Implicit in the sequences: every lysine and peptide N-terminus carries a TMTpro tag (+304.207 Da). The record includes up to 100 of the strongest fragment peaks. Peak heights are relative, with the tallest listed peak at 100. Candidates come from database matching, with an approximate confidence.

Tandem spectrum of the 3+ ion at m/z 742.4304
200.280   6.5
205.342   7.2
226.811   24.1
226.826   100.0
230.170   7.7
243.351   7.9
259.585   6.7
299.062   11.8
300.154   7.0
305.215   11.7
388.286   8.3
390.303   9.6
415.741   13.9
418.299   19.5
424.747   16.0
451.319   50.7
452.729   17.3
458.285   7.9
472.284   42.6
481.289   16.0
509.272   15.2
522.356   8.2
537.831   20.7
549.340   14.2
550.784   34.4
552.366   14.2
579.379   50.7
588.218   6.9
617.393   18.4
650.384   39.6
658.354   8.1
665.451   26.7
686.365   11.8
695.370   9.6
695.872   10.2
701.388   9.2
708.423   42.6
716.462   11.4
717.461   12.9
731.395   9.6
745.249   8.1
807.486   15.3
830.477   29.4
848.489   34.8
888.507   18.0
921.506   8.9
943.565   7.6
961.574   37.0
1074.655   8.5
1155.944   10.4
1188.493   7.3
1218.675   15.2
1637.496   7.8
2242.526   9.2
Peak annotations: 451.32 y1, 522.36 y2, 579.38 y3, 708.42 y4, 807.49 y5, 418.30 b1, 549.34 b2, 650.38 b3, 848.49 b5, 961.57 b6, 1074.66 b7, 830.48 b5-H2O, 943.57 b6-H2O, 390.30 a1, 300.15 internal TPT, 305.22 intact tag
Shortlist:
- LMTPTILADSAVEGAK 0.99
Mods: only the fixed ones
Chemical formula: C86[13C]14H171N19[15N]4O30S
Monoisotopic mass: 2224.2634 Da
Precursor error: +2.7 ppm
Share of listed intensity explained: 39%
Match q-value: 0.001
Protein match: Probable cytosol aminopeptidase (pepA, Q6MH10)
Location: 194-209
Taxon: Bdellovibrio bacteriovorus
Peptide ends: one end was not made by the enzyme

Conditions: The peptides come from proteins digested with trypsin. Spectra were acquired on Orbitrap Fusion Lumos.